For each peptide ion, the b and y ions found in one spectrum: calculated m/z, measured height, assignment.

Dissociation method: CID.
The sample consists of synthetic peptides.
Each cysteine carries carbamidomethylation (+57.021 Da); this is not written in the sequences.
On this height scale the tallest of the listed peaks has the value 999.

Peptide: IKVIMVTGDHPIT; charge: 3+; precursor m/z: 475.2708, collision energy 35
242.186	20	b2
293.193	20	b5^2
320.158	30	y6^2
330.202	40	y3
342.727	140	b6^2
370.682	410	y7^2
393.251	210	b7^2
420.217	270	y8^2
421.762	50	b8^2
454.339	70	b4
467.261	40	y4
485.737	10	y9^2
547.805	40	b10^2
582.288	90	y5
585.379	90	b5
591.813	30	y11^2
596.331	10	b11^2
639.310	300	y6
652.873	999	b12^2
655.860	40	y12^2
684.448	170	b6
740.357	230	y7
785.495	10	b7
839.426	10	y8

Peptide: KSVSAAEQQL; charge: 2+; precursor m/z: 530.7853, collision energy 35
216.134	40	b2
260.160	220	y2
272.658	10	b6^2
315.203	170	b3
337.179	70	b7^2
388.219	200	y3
401.209	300	b8^2
402.235	140	b4
465.238	999	b9^2
473.272	549	b5
517.262	190	y4
544.309	569	b6
588.299	240	y5
659.336	110	y6
673.352	649	b7
746.368	240	y7
801.410	639	b8
845.436	40	y8
929.469	200	b9
932.468	20	y9

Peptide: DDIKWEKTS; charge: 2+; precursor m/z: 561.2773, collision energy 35
207.098	90	y2
231.061	50	b2
325.661	20	y5^2
329.663	20	b5^2
335.193	100	y3
344.145	100	b3
389.708	110	y6^2
394.185	160	b6^2
446.250	999	y7^2
458.232	50	b7^2
464.235	130	y4
472.240	80	b4
503.764	390	y8^2
508.756	819	b8^2
650.314	579	y5
658.320	130	b5
778.409	340	y6
787.362	300	b6
891.493	50	y7
915.457	440	b7
1016.505	20	b8

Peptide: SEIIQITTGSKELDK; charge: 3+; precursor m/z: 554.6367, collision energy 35
217.082	90	b2
330.166	50	b3
443.250	20	b4
489.759	30	y9^2
546.301	30	y10^2
610.330	100	y11^2
666.872	240	y12^2
723.414	999	y13^2

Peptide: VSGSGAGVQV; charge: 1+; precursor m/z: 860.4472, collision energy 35
402.235	45	y4
459.220	89	b6
473.272	60	y5
516.241	149	b7
530.293	119	y6
615.310	745	b8
617.325	75	y7
674.347	343	y8
743.368	999	b9
761.379	149	y9

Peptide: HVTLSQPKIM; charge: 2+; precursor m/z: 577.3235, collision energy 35
237.135	290	b2
263.142	70	y2
338.182	40	b3
352.194	20	y6^2
382.208	10	b7^2
391.237	20	y3
408.736	20	y7^2
446.256	70	b8^2
451.266	40	b4
488.290	330	y4
502.798	999	b9^2
508.794	10	y9^2
538.298	60	b5
616.349	20	y5
666.357	330	b6
703.381	50	y6
763.410	20	b7
816.465	60	y7
891.505	150	b8
917.512	450	y8
1004.589	10	b9
1016.581	50	y9

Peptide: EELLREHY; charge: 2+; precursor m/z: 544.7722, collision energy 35
182.081	69	y1
259.092	103	b2
319.140	103	y2
372.177	34	b3
415.730	310	y6^2
448.183	34	y3
454.235	999	b7^2
480.251	138	y7^2
604.284	241	y4
641.362	69	b5
717.368	241	y5
770.404	138	b6
830.452	207	y6
907.463	172	b7

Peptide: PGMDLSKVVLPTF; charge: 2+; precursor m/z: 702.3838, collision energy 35
267.134	40	y2
364.187	390	y3
365.184	60	b7^2
401.149	50	b4
477.271	160	y4
514.233	70	b5
569.320	30	b11^2
576.339	10	y5
601.265	40	b6
619.844	230	b12^2
653.857	20	y12^2
675.408	40	y6
729.360	40	b7
803.503	30	y7
828.428	60	b8
890.535	60	y8
927.497	340	b9
1003.619	50	y9
1040.581	999	b10
1118.646	20	y10
1238.681	10	b12